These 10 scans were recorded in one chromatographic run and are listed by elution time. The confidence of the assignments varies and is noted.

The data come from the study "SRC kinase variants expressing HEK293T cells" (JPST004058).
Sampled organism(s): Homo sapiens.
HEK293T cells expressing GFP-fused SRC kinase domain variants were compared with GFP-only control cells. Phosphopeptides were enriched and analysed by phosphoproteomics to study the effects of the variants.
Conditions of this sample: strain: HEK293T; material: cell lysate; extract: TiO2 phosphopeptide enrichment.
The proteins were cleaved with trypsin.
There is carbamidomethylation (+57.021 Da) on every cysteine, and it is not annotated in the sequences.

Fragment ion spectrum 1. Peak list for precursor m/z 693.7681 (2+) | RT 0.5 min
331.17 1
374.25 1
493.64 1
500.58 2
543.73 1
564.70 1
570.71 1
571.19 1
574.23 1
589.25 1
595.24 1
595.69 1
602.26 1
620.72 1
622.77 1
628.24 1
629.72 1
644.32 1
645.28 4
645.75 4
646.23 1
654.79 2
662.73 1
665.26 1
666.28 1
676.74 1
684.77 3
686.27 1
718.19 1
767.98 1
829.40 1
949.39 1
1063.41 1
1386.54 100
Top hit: GHEDDSY[+79.9663]EARK
Assignment confidence: more likely than not
Close rivals: GHEDDS[+79.9663]YEARK - less likely
Explained peaks under the best match:
  374.25 y3
  1063.41 y8
  665.26 y10^2
  620.72 b10^2
  684.77 parent-H2O^2
  1386.54 parent

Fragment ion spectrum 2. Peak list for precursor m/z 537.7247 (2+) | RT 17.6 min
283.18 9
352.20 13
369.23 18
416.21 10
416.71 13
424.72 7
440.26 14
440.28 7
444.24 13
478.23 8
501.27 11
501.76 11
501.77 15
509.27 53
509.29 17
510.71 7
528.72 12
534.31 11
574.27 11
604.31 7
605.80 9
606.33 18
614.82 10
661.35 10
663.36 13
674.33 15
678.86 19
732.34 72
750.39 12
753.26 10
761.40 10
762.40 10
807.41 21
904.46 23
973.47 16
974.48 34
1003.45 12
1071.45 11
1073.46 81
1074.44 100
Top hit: Y[+79.9663]VGTHDFR
Assignment confidence: highly likely
Explained intensity: 28% | Cleavages seen: 4 of 7 | Order not fixed by the main ion series: G3-T4, H5-D6, F7-R8
Explained peaks:
  574.27 y4
  732.34 y6
  416.21 y7^2
  753.26 b6
  528.72 parent-H2O^2
  1074.44 parent

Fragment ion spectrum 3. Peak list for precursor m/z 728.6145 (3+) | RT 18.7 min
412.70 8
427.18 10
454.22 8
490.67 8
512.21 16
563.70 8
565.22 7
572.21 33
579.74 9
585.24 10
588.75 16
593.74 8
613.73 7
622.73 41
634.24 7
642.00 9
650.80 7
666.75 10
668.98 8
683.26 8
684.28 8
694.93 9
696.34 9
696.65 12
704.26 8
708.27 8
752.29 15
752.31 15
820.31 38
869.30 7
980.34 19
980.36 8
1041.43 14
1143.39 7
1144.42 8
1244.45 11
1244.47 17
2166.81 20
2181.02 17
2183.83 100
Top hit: TTRT[+79.9663]PDTSTYCY[+79.9663]ETAEK
Assignment confidence: about even
Close rivals: TT[+79.9663]RTPDTSTYCY[+79.9663]ETAEK - less likely; T[+79.9663]TRTPDTSTYCY[+79.9663]ETAEK - less likely
Explained peaks under the best match:
  820.31 y6
  980.34 y7
  490.67 y7^2
  1143.39 y8
  572.21 y8^2
  1244.45 y9
  622.73 y9^2
  694.93 y16^3
  752.29 b6
  427.18 b7^2
  1041.43 b9
  563.70 y8-NH3^2
  613.73 y9-H2O^2
  708.27 y11-NH3^2
  512.21 b9-H2O^2
  593.74 b10-H2O^2
  2183.83 parent

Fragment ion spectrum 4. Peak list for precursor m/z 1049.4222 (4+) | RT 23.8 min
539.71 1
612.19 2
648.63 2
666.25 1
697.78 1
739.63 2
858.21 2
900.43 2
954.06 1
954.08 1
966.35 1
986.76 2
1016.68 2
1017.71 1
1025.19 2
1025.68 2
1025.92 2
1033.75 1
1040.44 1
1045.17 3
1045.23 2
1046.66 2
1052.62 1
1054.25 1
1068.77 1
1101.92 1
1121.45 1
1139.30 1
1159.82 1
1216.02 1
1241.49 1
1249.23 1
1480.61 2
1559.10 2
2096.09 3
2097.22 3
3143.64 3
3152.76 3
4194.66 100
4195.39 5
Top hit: unknown

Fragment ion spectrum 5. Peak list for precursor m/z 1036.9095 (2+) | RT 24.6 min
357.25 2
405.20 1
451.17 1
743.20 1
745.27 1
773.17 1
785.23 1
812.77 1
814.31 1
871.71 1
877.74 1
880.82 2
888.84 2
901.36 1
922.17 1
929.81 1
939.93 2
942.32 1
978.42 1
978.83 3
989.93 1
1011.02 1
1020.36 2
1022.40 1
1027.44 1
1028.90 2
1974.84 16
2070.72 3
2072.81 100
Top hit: TASETRS[+79.9663]EGSEY[+79.9663]EEIPK
Assignment confidence: less likely
Close rivals: TASETRSEGS[+79.9663]EY[+79.9663]EEIPK - less likely; TAS[+79.9663]ETRSEGS[+79.9663]EYEEIPK - less likely; TAS[+79.9663]ETRSEGSEY[+79.9663]EEIPK - less likely
Explained peaks under the best match:
  357.25 y3
  745.27 b13-H3PO4^2
  2072.81 parent

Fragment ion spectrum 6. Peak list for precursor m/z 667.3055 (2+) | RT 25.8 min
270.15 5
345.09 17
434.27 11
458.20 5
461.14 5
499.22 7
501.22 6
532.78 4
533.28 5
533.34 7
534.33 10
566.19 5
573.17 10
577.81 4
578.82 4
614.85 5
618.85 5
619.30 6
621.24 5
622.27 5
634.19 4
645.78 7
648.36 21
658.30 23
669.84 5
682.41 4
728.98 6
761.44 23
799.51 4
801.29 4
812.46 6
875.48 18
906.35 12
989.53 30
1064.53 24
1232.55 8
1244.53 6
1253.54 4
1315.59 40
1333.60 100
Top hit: TY[+79.9663]NNLDVSVTK
Assignment confidence: almost certain
Explained intensity: 57% | Cleavages seen: 7 of 10 | Order not fixed by the main ion series: S8-K11
Explained peaks:
  434.27 y4
  533.34 y5
  648.36 y6
  761.44 y7
  875.48 y8
  989.53 y9
  1232.55 y10
  345.09 b2
  573.17 b4
  801.29 b6
  658.30 parent-H2O^2
  1333.60 parent

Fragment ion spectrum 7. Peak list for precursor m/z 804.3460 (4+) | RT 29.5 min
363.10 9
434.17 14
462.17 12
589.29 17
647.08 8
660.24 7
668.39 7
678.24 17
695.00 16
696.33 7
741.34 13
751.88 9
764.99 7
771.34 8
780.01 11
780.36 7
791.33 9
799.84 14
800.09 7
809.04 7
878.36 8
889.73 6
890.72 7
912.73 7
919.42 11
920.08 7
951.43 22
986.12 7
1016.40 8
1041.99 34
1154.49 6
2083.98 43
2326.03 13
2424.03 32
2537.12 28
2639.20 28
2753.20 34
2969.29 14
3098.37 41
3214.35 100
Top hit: CSDVSELSSS[+79.9663]PPGPYHQEPYVCKPEER
Assignment confidence: more likely than not
Close rivals: CSDVSELSS[+79.9663]SPPGPYHQEPYVCKPEER - less likely
Explained peaks under the best match:
  589.29 y9^2
  1041.99 y17^2
  695.00 y17^3
  2424.03 y20
  2537.12 y21
  2753.20 y23
  951.43 y24^3
  363.10 b3
  462.17 b4
  678.24 b6
  791.33 b7
  878.36 b8
  2326.03 y20-H3PO4
  660.24 b6-H2O
  434.17 a4
  799.84 parent-H2O^4
  800.09 parent-NH3^4
  3214.35 parent

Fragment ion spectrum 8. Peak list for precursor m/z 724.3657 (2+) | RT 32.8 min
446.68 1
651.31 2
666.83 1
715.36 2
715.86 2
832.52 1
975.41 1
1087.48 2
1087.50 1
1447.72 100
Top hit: TRY[+79.9663]DTSLGLLTK
Assignment confidence: more likely than not
Close rivals: T[+79.9663]RYDTSLGLLTK - less likely
Explained peaks under the best match:
  832.52 y8
  1087.48 b9
  651.31 b11^2
  715.36 parent-H2O^2
  715.86 parent-NH3^2
  1447.72 parent

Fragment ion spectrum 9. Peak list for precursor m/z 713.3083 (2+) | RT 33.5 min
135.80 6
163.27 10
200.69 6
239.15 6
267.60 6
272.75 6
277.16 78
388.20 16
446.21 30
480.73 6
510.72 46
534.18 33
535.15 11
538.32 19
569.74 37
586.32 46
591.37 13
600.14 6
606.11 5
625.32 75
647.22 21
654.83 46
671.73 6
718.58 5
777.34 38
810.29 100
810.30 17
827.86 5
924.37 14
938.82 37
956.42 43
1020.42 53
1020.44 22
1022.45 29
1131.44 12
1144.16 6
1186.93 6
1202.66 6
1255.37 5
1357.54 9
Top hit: YLEPLYNDY[+79.9663]R
Assignment confidence: highly likely
Explained intensity: 32% | Cleavages seen: 4 of 9 | Order not fixed by the main ion series: Y1-L2, P4-L5, N7-R10
Explained peaks:
  647.22 y4
  810.29 y5
  1020.42 y7
  510.72 y7^2
  277.16 b2

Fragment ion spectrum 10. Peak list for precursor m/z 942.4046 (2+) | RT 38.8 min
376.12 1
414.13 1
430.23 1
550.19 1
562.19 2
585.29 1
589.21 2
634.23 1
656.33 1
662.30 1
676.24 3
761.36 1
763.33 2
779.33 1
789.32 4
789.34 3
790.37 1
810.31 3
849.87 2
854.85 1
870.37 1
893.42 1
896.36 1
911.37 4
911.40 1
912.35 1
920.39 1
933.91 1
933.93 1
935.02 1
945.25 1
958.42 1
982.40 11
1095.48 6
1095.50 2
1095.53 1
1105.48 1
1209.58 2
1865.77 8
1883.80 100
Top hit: WDEMNILATY[+79.9663]HPADK
Assignment confidence: almost certain
Explained intensity: 74% | Cleavages seen: 7 of 14 | Order not fixed by the main ion series: W1-M4, Y10-H11, P12-K15
Explained peaks:
  430.23 y4
  810.31 y6
  911.37 y7
  982.40 y8
  1095.48 y9
  562.19 b4
  676.24 b5
  789.32 b6
  893.42 parent-H3PO4^2
  1883.80 parent